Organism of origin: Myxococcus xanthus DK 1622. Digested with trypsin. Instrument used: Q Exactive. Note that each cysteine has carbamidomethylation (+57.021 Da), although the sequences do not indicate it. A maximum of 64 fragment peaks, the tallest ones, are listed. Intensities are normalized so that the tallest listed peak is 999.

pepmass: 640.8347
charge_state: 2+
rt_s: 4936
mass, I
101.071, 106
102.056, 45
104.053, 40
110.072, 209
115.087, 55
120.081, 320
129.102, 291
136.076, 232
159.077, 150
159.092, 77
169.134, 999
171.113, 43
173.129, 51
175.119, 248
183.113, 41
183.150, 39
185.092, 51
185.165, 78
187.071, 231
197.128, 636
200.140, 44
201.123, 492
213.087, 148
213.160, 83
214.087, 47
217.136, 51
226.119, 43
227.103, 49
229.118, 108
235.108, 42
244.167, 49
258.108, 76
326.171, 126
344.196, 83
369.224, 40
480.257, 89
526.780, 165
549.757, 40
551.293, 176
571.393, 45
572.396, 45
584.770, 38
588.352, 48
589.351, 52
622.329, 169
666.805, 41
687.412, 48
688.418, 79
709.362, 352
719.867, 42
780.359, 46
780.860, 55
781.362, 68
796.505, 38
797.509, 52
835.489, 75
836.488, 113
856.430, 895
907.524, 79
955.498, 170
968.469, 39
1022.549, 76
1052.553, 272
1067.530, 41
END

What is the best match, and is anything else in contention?
DIPVFSAASAFR
Match probability: 99%

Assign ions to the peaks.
[(169.134, "int PV-CO"), (856.430, "y8"), (197.128, "int PV"), (201.123, "a2"), (709.362, "y7"), (120.081, "imm(F)"), (1052.553, "y10"), (175.119, "y1"), (551.293, "y5"), (955.498, "y9"), (622.329, "y6"), (526.780, "y10++"), (159.077, "int SA"), (326.171, "b3"), (229.118, "b2"), (480.257, "y4"), (344.196, "int PVF"), (235.108, "int FS")]

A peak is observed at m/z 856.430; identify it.
The ion y8 gives the peak at m/z 856.430; it corresponds to the last 8 residues (FSAASAFR), charge 1+.